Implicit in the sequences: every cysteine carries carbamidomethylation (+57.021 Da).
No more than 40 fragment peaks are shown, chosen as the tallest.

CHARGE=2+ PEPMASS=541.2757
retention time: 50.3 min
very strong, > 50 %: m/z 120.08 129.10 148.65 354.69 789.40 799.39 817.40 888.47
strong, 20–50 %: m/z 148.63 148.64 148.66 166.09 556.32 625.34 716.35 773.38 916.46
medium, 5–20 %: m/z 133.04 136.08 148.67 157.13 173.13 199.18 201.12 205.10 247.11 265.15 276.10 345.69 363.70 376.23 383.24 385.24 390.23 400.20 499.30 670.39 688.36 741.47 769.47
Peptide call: TGRLAGCTVF
Conf.: high
Other contenders: none
Modified residues: only the fixed ones; Formula: C46H76N14O14S; Theoretical neutral mass: 1080.5386 Da; Error: -1.6 ppm; Share of listed intensity explained: 57%; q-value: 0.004; Protein's organism: Homo sapiens; Observed mass: 1080.537 Da
Peak identities: y1 (166.09) | y2 (265.15) | b5 (499.30) | b6 (556.32) | b7 (716.35) | b8 (817.40) | b9 (916.46) | b8-H2O (799.39) | b8-H2O++ (400.20) | a7 (688.36) | a8 (789.40) | a9 (888.47) | internal-TV-CO (173.13) | internal-TV (201.12) | imm. F (120.08) | imm. C(cam) (133.04)

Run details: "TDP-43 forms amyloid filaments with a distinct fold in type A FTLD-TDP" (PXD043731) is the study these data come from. Derived from Homo sapiens. Digestion enzyme: chymotrypsin. Setup: Orbitrap Eclipse, HCD.